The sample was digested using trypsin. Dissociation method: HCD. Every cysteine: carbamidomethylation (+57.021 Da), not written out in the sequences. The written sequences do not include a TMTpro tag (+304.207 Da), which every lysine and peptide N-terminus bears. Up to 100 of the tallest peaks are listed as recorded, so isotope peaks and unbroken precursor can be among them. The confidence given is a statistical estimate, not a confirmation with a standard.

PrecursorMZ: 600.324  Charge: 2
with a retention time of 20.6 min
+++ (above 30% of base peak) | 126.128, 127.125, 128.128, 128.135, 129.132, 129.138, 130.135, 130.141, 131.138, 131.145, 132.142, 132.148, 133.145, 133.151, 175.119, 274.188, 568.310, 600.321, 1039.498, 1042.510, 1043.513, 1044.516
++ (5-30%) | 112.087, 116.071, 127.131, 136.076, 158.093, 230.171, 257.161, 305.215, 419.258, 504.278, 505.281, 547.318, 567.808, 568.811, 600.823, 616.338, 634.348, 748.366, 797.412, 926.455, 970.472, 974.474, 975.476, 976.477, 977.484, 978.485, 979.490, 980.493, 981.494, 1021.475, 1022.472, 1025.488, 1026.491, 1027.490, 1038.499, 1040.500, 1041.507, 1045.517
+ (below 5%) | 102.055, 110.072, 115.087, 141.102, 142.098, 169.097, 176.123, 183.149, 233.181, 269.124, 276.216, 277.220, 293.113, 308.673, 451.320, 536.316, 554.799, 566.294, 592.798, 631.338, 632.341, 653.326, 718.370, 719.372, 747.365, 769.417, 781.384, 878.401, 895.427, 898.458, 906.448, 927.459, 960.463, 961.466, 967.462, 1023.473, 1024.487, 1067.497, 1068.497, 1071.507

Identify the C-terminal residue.
Arginine [R].

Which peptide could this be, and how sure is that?
NQSYEVR
P(correct): 99%

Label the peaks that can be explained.
* 102.055 = imm E
* 112.087 = imm R-NH3
* 126.128 = reporter ion
* 127.125 = reporter ion
* 127.131 = reporter ion
* 128.128 = reporter ion
* 128.135 = reporter ion
* 129.132 = reporter ion
* 129.138 = reporter ion
* 130.135 = reporter ion
* 130.141 = reporter ion
* 131.138 = reporter ion
* 131.145 = reporter ion
* 132.142 = reporter ion
* 132.148 = reporter ion
* 133.145 = reporter ion
* 133.151 = reporter ion
* 136.076 = imm Y
* 158.093 = y1-NH3
* 175.119 = y1
* 176.123 = y1 M+1
* 257.161 = y2-NH3
* 274.188 = y2
* 305.215 = whole tag
* 419.258 = b1
* 547.318 = b2
* 566.294 = y4
* 600.321 = prec²⁺
* 600.823 = prec²⁺ M+1
* 616.338 = b3-H2O
* 634.348 = b3
* 653.326 = y5
* 769.417 = a4
* 781.384 = y6
* 797.412 = b4
* 898.458 = a5
* 926.455 = b5
* 927.459 = b5 M+1